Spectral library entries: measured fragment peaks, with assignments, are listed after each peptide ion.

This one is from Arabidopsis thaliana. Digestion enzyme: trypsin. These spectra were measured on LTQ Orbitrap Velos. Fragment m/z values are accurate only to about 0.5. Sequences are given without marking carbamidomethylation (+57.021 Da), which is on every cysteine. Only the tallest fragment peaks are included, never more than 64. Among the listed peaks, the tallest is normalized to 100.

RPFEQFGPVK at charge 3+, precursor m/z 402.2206
120.15  2
129.04  5
130.11  3
134.02  2
145.03  2
147.06  6 (y1)
157.15  5
175.15  12
185.11  3
186.15  2
187.16  5
199.20  2
200.68  4
202.09  6
215.16  3
217.20  3
226.13  2
227.17  2
228.14  3 (y2-H2O)
229.10  3
236.20  2
237.16  2 (b2-NH3)
239.21  3
242.42  2
245.20  3
246.14  6 (y2)
249.05  2
254.15  52 (b2)
255.12  5
265.76  8 (b4++ or y5-NH3++)
274.22  10 (y5++)
277.11  7
329.59  41 (b5++)
330.22  15
338.23  22 (y6++)
383.29  29 (b3-H2O or y4-NH3)
384.25  51 (b3-NH3)
385.25  34
390.48  24
392.55  46
393.34  60
395.87  21
459.33  5
467.73  29 (y8-NH3++ or y8-H2O++)
468.53  6
471.52  6
476.43  100 (y8++)
516.00  7
530.03  36 (b9++)
531.20  6
547.38  46 (y5)
548.37  8 (y5 isotope)
552.33  6
589.40  13
617.40  15
618.37  7
619.43  2
658.34  17 (b5)
659.41  5 (b5 isotope)
670.45  10
675.49  10 (y6)
676.46  2 (y6 isotope)
708.35  3
715.60  2
Reliability: 0.98